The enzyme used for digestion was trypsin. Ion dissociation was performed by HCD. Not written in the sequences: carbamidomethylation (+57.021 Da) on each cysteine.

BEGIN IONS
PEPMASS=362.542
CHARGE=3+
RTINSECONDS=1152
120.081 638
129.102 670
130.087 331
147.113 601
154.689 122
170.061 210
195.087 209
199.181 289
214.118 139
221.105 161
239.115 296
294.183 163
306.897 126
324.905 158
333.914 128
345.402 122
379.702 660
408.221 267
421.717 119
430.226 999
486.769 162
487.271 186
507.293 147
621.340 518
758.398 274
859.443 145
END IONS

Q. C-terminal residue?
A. Lysine, K.

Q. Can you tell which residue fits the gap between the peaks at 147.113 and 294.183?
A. Observed difference: 147.070. Matching residue: phenylalanine (F). Residue mass: 147.068.

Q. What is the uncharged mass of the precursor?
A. The neutral mass is 1084.604 Da, from (m/z − 1.00728) × 3.

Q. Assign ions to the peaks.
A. 147.113 y1+ +K | 294.183 y2+ +F | 408.221 y3+ +N | 507.293 y4+ +V | 621.340 y5+ +N | 758.398 y6+ +H | 379.702 y6++ | 859.443 y7+ +T | 430.226 y7++ | 486.769 y8++ +I | 129.102 y1-H2O+ | 130.087 y1-NH3+ | 421.717 y7-NH3++ | 199.181 a2+ | 214.118 int. NV | 221.105 int. TH-H2O | 239.115 int. TH | 120.081 F immonium | 487.271 y8++ iso1

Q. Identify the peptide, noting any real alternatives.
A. IITHNVNFK
Reliability: 0.99

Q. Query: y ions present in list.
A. y1, y2, y3, y4, y5, y6, y7 and y8.